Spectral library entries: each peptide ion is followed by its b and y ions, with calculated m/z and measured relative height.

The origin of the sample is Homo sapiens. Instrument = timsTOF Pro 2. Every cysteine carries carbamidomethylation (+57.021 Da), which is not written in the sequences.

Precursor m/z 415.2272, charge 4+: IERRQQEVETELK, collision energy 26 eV
mz[260.197]=22 (y(2))
mz[389.239]=14 (y(3))
mz[406.230]=28 (b(6)^2)
mz[470.752]=100 (b(7)^2)
mz[490.287]=26 (y(4))
mz[555.336]=17 (b(4))
mz[584.807]=6 (b(9)^2)
mz[619.330]=12 (y(5))
mz[683.395]=13 (b(5))
mz[718.398]=19 (y(6))
mz[940.496]=18 (b(7))
mz[1168.607]=13 (b(9))

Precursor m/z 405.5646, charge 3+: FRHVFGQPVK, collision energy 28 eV
mz[304.177]=59 (b(2))
mz[343.234]=59 (y(3))
mz[436.730]=78 (b(7)^2)
mz[441.236]=100 (b(3))
mz[528.314]=58 (y(5))
mz[540.304]=62 (b(4))
mz[675.382]=34 (y(6))
mz[744.394]=32 (b(6))
mz[774.451]=57 (y(7))
mz[872.453]=54 (b(7))

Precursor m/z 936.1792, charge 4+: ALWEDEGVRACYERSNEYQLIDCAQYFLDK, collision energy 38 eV
mz[375.224]=74 (y(3))
mz[522.292]=66 (y(4))
mz[522.745]=96 (y(8)^2)
mz[580.258]=68 (y(9)^2)
mz[615.277]=42 (b(5))
mz[636.800]=75 (y(10)^2)
mz[685.356]=86 (y(5))
mz[693.342]=75 (y(11)^2)
mz[813.414]=46 (y(6))
mz[884.451]=89 (y(7))
mz[900.410]=39 (b(8))
mz[1033.455]=100 (b(17)^2)
mz[1044.482]=57 (y(8))
mz[1114.987]=42 (b(18)^2)
mz[1159.509]=34 (y(9))
mz[1179.016]=86 (b(19)^2)
mz[1235.558]=57 (b(20)^2)
mz[1272.593]=40 (y(10))
mz[1349.614]=74 (b(22)^2)
mz[1385.677]=41 (y(11))
mz[1465.148]=53 (b(24)^2)
mz[1471.184]=7 (y(23)^2)
mz[1610.709]=31 (b(26)^2)

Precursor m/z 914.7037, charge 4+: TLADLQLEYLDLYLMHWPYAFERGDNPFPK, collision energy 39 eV
mz[215.139]=34 (b(2))
mz[286.176]=42 (b(3))
mz[401.203]=53 (b(4))
mz[514.287]=100 (b(5))
mz[602.330]=54 (y(5))
mz[642.346]=28 (b(6))
mz[717.357]=33 (y(6))
mz[755.430]=34 (b(7))
mz[769.375]=22 (y(13)^2)
mz[884.472]=58 (b(8))
mz[930.944]=40 (y(15)^2)
mz[996.465]=31 (y(16)^2)
mz[1047.536]=22 (b(9))
mz[1053.007]=62 (y(17)^2)
mz[1134.538]=25 (y(18)^2)
mz[1248.594]=27 (y(20)^2)
mz[1275.647]=26 (b(11))
mz[1305.136]=42 (y(21)^2)
mz[1451.189]=4 (y(23)^2)
mz[1507.731]=30 (y(24)^2)
mz[1537.743]=24 (y(13))

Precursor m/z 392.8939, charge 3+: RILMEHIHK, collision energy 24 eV
mz[284.172]=46 (y(2))
mz[383.277]=100 (b(3))
mz[390.713]=47 (b(6)^2)
mz[397.256]=43 (y(3))
mz[514.317]=44 (b(4))
mz[515.784]=47 (b(8)^2)
mz[534.315]=66 (y(4))
mz[643.360]=60 (b(5))
mz[663.357]=24 (y(5))
mz[780.419]=63 (b(6))
mz[794.398]=29 (y(6))
mz[893.503]=37 (b(7))